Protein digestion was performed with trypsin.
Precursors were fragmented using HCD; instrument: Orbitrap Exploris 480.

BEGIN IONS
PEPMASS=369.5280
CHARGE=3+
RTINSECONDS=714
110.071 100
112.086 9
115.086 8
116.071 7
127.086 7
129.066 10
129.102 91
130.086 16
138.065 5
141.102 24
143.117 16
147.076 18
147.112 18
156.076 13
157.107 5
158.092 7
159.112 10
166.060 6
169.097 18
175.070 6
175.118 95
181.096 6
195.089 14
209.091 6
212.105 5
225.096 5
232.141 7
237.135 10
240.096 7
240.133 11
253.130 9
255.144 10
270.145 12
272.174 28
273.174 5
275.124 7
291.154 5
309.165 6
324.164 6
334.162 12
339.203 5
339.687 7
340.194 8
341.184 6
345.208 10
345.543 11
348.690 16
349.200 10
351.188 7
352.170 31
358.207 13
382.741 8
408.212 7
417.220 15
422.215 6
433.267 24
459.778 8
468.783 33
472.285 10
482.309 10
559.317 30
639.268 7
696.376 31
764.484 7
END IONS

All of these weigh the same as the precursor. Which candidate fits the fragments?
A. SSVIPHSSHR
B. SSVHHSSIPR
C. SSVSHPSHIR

B; SSVHHSSIPR.

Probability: 99%
Marked peaks: y1 (175.118), y4 (472.285), y5 (559.317), y6 (696.376), y6 2+ (348.690), y7 2+ (417.220), b2 (175.070), y1-H2O (157.107), y1-NH3 (158.092), y2-NH3 (255.144), y6-H2O 2+ (339.687), y7-H2O 2+ (408.212), a2 (147.076), int. SVH (324.164), imm H (110.071), imm R-NH3 (112.086)